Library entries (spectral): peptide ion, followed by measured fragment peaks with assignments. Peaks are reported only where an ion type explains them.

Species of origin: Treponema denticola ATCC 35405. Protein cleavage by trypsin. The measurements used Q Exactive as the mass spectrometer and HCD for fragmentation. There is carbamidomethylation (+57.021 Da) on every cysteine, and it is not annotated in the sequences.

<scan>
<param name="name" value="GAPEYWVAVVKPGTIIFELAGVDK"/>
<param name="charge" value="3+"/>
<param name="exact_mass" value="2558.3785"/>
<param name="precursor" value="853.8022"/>
<mz>120.081 129.066 129.102 130.086 136.076 147.113 159.092 226.119 238.119 244.129 256.129 262.140 270.181 341.219 355.162 357.192 361.208 369.212 390.165 418.230 449.219 456.260 482.298 489.269 520.255 576.245 602.352 675.314 731.396 744.428 746.349 878.463 991.546 1262.701 1359.753 1487.847</mz>
<abundance>156 64 999 78 132 155 194 99 63 149 103 219 324 55 64 189 48 131 506 188 91 115 100 132 80 129 127 86 79 98 108 170 103 58 428 68</abundance>
<assignment>"immonium F" "b2" "y1-H2O" "y1-NH3" "immonium Y" "y1" "immonium W" "b3" "internal PGT-H2O" "y2-H2O" "internal PGT" "y2" "internal VAV" "internal LAGV" "b4" "y7-H2O++" "y3" "internal PGTI" "internal PEY" "y4" "internal YWV" "internal WVAV" "internal PGTII" "y5" "internal YWVA" "internal PEYW" "y6" "internal PEYWV" "y7" "y14++" "internal PEYWVA" "y8" "y9" "y12" "y13" "y14"</assignment>
</scan>
Estimated confidence: high, 99%

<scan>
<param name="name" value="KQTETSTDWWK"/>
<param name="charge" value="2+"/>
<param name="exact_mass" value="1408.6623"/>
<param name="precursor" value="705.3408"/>
<mz>129.102 130.086 147.113 159.092 189.087 203.103 212.104 213.087 230.114 231.097 239.151 240.134 257.161 316.165 333.192 345.172 373.166 405.162 519.273 634.300 735.346 822.377 873.394 891.406 923.428 1052.468 1077.485 1153.517 1263.571 1264.561</mz>
<abundance>999 229 266 869 35 38 39 45 41 62 168 188 118 69 286 75 51 74 205 60 68 76 38 147 97 56 55 174 39 54</abundance>
<assignment>"y1-H2O" "y1-NH3" "y1" "immonium W" "internal TS" "internal TE-CO" "internal QT-H2O" "internal TE-H2O" "internal QT" "internal TE" "b2-H2O" "b2-NH3" "b2" "y2-NH3" "y2" "internal WW-CO" "internal WW" "internal TSTD" "y3" "y4" "y5" "y6" "b8-H2O" "b8" "y7" "y8" "b9" "y9" "b10" "y10-NH3"</assignment>
</scan>
Estimated confidence: high, 99%

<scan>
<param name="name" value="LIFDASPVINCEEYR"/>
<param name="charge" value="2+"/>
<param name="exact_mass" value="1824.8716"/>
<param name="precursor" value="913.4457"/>
<mz>120.081 136.076 158.093 159.077 169.134 175.119 187.072 197.129 199.181 227.176 233.165 235.108 256.093 261.160 263.103 274.102 275.081 284.161 310.213 321.156 334.140 338.183 376.188 419.123 421.171 424.257 447.225 467.225 489.268 533.167 590.277 596.268 756.299 853.313 870.341 983.427 1082.495 1162.525 1179.548 1266.581 1337.616 1452.647 1599.712</mz>
<abundance>437 69 52 77 190 244 44 197 902 417 65 161 74 48 420 82 43 66 53 45 296 306 134 41 62 45 83 113 41 54 42 49 100 83 284 275 94 78 999 334 212 144 150</abundance>
<assignment>"immonium F" "immonium Y" "y1-NH3" "internal AS" "internal PV-CO" "y1" "internal DA" "internal PV" "a2" "b2" "internal IF-CO" "internal FD-CO" "internal DAS-H2O" "internal IF" "internal FD" "internal DAS" "internal NC" "internal SPV" "internal PVI" "y2-NH3" "internal FDA" "y2" "internal IFD" "internal CEE" "internal FDAS" "internal PVIN" "internal IFDA" "y3" "b4" "internal NCEE" "y9++" "y4" "y5" "y6-NH3" "y6" "y7" "y8" "y9-NH3" "y9" "y10" "y11" "y12" "y13"</assignment>
</scan>
Estimated confidence: high, 99%

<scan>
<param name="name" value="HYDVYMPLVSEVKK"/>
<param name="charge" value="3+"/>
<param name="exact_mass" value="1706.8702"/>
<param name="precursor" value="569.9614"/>
<mz>129.102 130.086 136.076 147.113 275.207 301.129 398.146 416.156 515.224 590.349 650.293 678.289 689.419 802.502 809.326 899.548</mz>
<abundance>999 79 389 97 88 92 69 97 173 70 79 137 81 46 78 59</abundance>
<assignment>"y1-H2O" "y1-NH3" "immonium Y" "y1" "y2" "b2" "b3-H2O" "b3" "b4" "y5" "a5" "b5" "y6" "y7" "b6" "y8"</assignment>
</scan>
Estimated confidence: fairly high, 90%

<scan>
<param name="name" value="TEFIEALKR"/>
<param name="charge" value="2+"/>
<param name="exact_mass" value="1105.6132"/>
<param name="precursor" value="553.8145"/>
<mz>120.081 158.092 175.119 201.086 203.103 213.087 231.097 233.165 261.160 286.188 303.214 314.171 365.233 378.166 399.273 416.297 461.239 470.307 487.336 598.369 616.379 729.462 859.502 876.531 1005.572</mz>
<abundance>999 101 491 35 810 41 779 250 77 76 58 51 39 115 51 74 44 41 282 62 679 388 43 526 24</abundance>
<assignment>"immonium F" "y1-NH3" "y1" "internal EA" "a2" "b2-H2O" "b2" "internal FI-CO" "internal FI" "y2-NH3" "y2" "internal IEA" "y6++" "b3" "y3-NH3" "y3" "internal FIEA" "y4-NH3" "y4" "y5-H2O" "y5" "y6" "y7-NH3" "y7" "y8"</assignment>
</scan>
Estimated confidence: high, 99%